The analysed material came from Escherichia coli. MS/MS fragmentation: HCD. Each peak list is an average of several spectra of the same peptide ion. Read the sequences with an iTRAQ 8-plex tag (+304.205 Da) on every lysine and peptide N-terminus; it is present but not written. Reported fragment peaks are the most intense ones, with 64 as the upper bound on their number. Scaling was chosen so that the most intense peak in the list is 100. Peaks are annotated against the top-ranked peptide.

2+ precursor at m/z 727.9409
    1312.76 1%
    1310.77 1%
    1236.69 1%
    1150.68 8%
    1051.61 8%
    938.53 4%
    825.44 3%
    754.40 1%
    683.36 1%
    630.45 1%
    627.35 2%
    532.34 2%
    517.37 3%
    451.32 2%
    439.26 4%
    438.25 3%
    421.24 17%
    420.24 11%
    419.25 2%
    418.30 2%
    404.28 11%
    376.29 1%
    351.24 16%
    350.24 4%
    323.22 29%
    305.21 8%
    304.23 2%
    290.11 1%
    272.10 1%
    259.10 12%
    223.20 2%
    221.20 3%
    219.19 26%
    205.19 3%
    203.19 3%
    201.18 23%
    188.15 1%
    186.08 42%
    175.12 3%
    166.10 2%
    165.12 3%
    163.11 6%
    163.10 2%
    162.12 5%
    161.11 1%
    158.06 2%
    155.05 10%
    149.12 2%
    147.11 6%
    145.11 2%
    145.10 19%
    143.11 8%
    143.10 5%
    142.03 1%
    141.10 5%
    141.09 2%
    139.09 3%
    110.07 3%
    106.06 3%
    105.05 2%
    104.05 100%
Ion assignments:
- y(1) +R, 175.12
- y(6), 683.36
- y(7) +A, 754.40
- y(8) +A, 825.44
- y(9) +I, 938.53
- y(10) +I, 1051.61
- b(1) +V, 404.28
- b(2) +I, 517.37
- b(3) +I, 630.45
- a(1), 376.29
- immonium H, 110.07
- tag ion, 305.21
Sequences that fit:
* VIIAAHGNSLR 90%
PTMs: only the fixed ones | Formula: C57[13C]7H111N20[15N]O17 | Calculated monoisotopic mass: 1453.8672 Da | Share of listed intensity explained: 11% | Source protein: 2,3-bisphosphoglycerate-dependent phosphoglycerate mutase (gpmA, P62707) | Position in protein: 179-189 | Residues whose order the peaks leave open: H6-L10